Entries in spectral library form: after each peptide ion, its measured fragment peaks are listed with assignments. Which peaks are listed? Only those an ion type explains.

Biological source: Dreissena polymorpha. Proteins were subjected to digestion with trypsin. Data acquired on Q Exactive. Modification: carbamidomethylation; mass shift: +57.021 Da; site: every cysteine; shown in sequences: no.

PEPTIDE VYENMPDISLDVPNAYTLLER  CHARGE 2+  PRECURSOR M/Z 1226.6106
175.119: 14 = y1
201.123: 2 = int(IS)
213.087: 9 = int(PD)
216.097: 1 = int(EN-CO)
218.096: 1 = int(NM-CO)
226.081: 2 = int(EN-H2O)
235.143: 12 = a2
244.092: 6 = int(EN)
246.090: 5 = int(NM)
263.138: 12 = b2
293.113: 6 = int(YE)
304.161: 5 = y2
326.170: 7 = int(PDI)
357.120: 2 = int(ENM-H2O)
375.132: 5 = int(ENM)
392.182: 4 = b3
407.155: 14 = int(YEN)
413.204: 2 = int(PDIS)
417.243: 5 = y3
446.204: 1 = int(PNAY)
478.226: 4 = a4
489.198: 4 = b4-NH3
506.225: 11 = b4
530.330: 5 = y4
538.199: 7 = int(YENM)
620.242: 4 = b5-NH3
637.265: 13 = b5
641.315: 12 = int(PDISLD)
794.437: 7 = y6
865.476: 4 = y7
979.516: 4 = y8
1059.552: 5 = y9-NH3
1076.573: 100 = y9
1175.641: 49 = y10
1217.596: 2 = parent-H2O²⁺
1290.671: 29 = y11
1403.753: 17 = y12
1473.753: 2 = y13-NH3
1490.787: 49 = y13
1603.856: 16 = y14
1718.896: 7 = y15
1797.935: 4 = y16-H2O
1798.913: 4 = y16-NH3
1815.955: 92 = y16
1946.990: 4 = y17
Chance of being right: 99%